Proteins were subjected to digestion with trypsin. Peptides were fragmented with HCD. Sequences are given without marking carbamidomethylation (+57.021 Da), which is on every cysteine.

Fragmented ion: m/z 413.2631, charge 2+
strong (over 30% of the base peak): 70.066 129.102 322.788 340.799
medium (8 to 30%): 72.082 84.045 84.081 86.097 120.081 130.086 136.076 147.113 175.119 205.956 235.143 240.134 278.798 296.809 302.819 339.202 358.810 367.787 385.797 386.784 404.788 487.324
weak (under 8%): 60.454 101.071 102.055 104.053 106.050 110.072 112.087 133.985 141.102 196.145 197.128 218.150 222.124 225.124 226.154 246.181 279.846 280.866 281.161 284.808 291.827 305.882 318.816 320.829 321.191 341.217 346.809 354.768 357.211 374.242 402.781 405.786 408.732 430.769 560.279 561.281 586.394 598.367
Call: [Gln->pyro-Glu]-QKVIQVK
ID confidence: confident
Modifications: cyclisation to pyroglutamate on the N-terminus
Chemical formula: C38H68N10O10
Calculated monoisotopic mass: 824.5120 Da
Matched intensity: 34%
Observed mass: 824.512 Da
Order taken from the database: Q1-K2
Fragment matches: 147.113 (y1); 246.181 (y2); 374.242 (y3); 487.324 (y4); 586.394 (y5); 240.134 (b2); 339.202 (b3); 129.102 (y1-H2O); 130.086 (y1-NH3); 357.211 (y3-NH3); 222.124 (b2-H2O); 321.191 (b3-H2O); 84.045 (a1); 341.217 (internal-VIQ); 72.082 (imm. V); 84.081 (imm. K-NH3); 86.097 (imm. L/I); 101.071 (imm. Q)